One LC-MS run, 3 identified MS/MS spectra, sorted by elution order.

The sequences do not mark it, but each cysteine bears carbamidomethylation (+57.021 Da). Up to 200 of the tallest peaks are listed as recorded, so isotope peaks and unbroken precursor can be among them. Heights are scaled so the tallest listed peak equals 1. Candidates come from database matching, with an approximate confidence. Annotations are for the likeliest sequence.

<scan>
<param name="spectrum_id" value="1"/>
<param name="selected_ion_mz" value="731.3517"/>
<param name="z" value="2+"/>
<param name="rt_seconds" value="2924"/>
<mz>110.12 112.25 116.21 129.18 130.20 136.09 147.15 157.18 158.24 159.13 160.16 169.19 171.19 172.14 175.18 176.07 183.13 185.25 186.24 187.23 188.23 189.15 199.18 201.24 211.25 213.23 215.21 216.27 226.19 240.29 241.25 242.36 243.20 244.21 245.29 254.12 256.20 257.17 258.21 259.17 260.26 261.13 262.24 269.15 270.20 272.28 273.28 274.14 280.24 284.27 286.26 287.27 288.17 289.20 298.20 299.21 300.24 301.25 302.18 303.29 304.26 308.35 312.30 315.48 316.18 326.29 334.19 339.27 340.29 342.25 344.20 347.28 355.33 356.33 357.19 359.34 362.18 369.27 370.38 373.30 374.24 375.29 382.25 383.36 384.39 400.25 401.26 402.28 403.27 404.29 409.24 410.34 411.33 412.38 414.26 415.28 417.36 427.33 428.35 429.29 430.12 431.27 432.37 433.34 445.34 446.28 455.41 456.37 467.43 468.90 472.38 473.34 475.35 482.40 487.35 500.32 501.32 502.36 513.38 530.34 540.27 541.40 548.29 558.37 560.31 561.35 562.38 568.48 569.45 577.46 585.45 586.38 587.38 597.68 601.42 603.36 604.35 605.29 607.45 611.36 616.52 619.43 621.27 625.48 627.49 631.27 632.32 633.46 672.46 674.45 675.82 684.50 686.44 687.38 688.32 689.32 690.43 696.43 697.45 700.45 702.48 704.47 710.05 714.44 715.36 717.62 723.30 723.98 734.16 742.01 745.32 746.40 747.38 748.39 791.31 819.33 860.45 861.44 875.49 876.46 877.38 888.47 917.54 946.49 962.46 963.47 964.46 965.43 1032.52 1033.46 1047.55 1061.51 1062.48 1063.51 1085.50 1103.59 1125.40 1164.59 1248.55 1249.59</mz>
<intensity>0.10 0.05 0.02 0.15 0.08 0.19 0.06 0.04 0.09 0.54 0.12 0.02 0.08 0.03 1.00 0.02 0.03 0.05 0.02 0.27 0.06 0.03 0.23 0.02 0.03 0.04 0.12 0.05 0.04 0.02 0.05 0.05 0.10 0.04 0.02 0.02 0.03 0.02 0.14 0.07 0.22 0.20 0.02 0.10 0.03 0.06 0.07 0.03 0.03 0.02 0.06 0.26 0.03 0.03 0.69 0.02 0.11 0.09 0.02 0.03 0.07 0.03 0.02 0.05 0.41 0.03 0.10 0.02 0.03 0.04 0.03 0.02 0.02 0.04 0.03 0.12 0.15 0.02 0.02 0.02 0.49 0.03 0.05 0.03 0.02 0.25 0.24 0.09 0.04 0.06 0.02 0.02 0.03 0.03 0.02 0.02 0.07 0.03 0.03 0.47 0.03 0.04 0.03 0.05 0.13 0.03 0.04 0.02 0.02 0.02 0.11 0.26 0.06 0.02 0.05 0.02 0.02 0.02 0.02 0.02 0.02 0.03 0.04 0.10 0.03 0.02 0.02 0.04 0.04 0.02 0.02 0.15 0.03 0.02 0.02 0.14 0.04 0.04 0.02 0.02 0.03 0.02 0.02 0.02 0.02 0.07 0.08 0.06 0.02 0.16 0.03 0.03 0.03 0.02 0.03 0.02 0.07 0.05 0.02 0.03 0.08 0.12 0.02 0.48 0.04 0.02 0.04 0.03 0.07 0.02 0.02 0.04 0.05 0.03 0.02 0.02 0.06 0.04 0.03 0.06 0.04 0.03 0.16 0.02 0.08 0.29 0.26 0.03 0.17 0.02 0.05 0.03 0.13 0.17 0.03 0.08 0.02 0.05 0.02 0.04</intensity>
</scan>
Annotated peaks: 175.18 [y1+ +R] | 303.29 [y2+ +Q] | 431.27 [y3+ +Q] | 560.31 [y4+ +E] | 631.27 [y5+ +A] | 746.40 [y6+ +D] | 962.46 [y8+ +SE] | 1061.51 [y9+ +V] | 215.21 [b2+ +TL] | 500.32 [b4+ +WV] | 429.29 [y7-H2O++] | 187.23 [a2+] | 373.30 [a3+] | 472.38 [a4+] | 159.13 [Imm-W]
Suggested sequence: TLWVSEDAEQQR (confidence 98%)
Share of listed intensity explained: 19%
Backbone bonds with an ion: 9 of 11

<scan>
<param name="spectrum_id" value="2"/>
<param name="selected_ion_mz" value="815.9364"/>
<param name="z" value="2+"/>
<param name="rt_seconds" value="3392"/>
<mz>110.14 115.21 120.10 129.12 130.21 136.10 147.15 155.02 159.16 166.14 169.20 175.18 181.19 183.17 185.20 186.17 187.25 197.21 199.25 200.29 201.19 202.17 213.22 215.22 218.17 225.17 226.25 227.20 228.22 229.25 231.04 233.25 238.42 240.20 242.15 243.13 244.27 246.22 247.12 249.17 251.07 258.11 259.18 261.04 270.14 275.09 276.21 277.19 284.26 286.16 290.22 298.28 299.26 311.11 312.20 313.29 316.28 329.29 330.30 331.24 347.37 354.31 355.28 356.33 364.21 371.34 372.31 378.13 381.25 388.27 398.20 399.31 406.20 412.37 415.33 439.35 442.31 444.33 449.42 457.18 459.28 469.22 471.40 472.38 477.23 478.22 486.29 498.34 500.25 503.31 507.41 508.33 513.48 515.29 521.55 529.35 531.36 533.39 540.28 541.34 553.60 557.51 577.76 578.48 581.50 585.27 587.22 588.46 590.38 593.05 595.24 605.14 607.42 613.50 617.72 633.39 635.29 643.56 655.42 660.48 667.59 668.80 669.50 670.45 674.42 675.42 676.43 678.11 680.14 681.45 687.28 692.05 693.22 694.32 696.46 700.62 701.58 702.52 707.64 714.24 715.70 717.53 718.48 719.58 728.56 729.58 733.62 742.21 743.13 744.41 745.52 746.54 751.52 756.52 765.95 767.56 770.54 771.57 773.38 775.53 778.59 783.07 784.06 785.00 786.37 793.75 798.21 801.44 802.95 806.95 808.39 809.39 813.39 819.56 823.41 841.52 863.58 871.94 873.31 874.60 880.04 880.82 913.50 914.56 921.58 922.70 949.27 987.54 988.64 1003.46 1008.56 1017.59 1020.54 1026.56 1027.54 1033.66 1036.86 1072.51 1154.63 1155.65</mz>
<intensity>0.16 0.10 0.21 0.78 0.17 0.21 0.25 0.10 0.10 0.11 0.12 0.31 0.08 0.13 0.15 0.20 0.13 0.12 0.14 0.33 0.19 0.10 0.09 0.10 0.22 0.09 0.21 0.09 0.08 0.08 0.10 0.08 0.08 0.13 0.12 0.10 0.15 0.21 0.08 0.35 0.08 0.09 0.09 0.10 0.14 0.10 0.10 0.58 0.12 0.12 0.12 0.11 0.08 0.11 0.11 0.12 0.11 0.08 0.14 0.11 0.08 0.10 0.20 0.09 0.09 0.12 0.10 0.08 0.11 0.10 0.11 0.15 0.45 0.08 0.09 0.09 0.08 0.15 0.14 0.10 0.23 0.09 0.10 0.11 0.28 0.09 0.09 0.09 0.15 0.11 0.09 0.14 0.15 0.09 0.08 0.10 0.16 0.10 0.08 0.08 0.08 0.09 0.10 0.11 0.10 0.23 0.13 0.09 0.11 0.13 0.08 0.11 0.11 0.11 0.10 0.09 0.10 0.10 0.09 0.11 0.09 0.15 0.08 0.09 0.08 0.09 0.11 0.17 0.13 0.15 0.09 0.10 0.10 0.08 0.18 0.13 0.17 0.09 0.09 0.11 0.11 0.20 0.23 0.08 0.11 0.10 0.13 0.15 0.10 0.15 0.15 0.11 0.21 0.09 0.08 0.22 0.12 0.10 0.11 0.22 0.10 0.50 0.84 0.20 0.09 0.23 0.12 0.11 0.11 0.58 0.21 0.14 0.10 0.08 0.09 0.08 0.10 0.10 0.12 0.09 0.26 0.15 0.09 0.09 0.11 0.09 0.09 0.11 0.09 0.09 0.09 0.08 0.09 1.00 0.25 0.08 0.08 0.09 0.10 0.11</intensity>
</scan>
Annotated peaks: 147.15 [y1+ +K] | 218.17 [y2+ +A] | 331.24 [y3+ +L] | 459.28 [y4+ +Q] | 1026.56 [y9+] | 277.19 [b2+ +FE] | 406.20 [b3+ +E] | 477.23 [b4+ +A] | 801.44 [b7+ +KPV] | 129.12 [y1-H2O+] | 200.29 [y2-H2O+] | 313.29 [y3-H2O+] | 442.31 [y4-NH3+] | 249.17 [a2+] | 674.42 [a6+] | 1154.63 [y10+ or b10-H2O+] | 806.95 [precursor-H2O++] | 478.22 [b4+ isotope] | 1027.54 [y9+ isotope]
Suggested sequence: FEEAKPVLEEQLAK (confidence 99%)
Share of listed intensity explained: 21%
Backbone bonds with an ion: 9 of 13

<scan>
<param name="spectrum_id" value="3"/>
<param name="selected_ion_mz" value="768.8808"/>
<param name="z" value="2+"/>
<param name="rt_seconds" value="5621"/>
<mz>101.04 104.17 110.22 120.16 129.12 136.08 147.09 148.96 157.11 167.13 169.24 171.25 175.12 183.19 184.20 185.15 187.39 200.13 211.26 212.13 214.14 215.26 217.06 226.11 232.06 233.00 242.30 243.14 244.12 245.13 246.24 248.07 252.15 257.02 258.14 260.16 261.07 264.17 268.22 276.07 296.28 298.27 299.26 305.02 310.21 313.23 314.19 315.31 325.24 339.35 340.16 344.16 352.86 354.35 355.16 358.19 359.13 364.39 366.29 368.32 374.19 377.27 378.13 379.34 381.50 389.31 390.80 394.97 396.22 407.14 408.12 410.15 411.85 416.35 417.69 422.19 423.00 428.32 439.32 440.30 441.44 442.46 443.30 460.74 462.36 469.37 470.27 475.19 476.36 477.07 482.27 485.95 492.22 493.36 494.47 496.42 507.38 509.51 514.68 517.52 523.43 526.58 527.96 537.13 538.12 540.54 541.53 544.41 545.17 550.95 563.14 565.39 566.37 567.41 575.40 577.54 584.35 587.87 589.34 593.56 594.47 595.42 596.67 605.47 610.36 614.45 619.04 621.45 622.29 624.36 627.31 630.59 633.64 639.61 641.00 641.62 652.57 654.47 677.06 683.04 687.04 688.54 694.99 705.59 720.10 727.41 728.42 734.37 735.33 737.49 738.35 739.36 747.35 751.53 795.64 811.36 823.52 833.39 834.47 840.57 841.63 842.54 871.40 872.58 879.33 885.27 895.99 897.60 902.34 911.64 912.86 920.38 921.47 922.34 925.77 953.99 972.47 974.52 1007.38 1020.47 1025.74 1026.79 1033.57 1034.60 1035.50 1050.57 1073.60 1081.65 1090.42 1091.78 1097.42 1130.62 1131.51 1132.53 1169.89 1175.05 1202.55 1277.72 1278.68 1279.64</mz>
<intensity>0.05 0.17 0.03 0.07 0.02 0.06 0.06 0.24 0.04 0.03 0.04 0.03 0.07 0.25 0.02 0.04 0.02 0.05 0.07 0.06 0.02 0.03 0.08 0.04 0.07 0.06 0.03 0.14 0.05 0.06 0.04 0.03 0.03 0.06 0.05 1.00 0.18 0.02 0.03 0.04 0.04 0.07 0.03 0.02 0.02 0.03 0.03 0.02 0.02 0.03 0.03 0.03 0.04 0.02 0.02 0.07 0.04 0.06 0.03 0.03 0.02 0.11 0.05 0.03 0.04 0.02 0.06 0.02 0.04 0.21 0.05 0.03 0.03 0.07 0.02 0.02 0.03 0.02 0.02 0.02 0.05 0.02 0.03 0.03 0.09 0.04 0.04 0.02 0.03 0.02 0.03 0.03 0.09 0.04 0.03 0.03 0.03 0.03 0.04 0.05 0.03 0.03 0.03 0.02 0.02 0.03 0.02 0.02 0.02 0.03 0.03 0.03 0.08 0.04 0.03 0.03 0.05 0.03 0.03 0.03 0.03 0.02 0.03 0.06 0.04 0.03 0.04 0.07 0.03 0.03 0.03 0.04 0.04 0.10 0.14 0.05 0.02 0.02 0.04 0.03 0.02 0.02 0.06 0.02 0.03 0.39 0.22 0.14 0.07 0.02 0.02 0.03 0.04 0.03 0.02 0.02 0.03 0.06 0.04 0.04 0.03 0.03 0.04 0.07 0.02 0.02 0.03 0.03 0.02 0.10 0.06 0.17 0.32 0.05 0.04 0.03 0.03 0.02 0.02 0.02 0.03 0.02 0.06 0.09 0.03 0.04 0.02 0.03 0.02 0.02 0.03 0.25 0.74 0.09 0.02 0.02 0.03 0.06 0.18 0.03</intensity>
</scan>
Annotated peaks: 175.12 [y1+ +R] | 377.27 [y3+ +MA] | 492.22 [y4+ +D] | 734.37 [y6+ +IE] | 833.39 [y7+ +V] | 920.38 [y8+ +S] | 1033.57 [y9+ +I] | 1130.62 [y10+ +P] | 1277.72 [y11+ +F] | 639.61 [y11++] | 260.16 [b2+ +MQ] | 407.14 [b3+ +F] | 243.14 [b2-NH3+] | 589.34 [a5+] | 120.16 [Imm-F] | 408.12 [b3+ isotope] | 735.33 [y6+ isotope]
Suggested sequence: MQFPISVIEDMAR (confidence 99%)
Share of listed intensity explained: 23%
Backbone bonds with an ion: 9 of 12
Organism: Salmonella phage

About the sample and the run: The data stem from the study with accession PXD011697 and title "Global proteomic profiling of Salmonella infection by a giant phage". Species: Salmonella phage SPN3US. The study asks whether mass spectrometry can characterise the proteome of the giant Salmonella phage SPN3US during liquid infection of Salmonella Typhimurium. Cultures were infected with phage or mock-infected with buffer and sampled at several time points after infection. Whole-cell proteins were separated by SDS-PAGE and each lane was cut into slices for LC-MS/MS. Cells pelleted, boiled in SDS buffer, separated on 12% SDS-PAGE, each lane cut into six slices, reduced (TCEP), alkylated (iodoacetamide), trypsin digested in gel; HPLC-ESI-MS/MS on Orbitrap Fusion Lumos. Recorded for this sample: material: cells; medium: M9CA medium with glucose. Enzyme used for proteolysis: trypsin. Spectra from Orbitrap Fusion Lumos. Expect fragment mass errors of up to 0.5 m/z.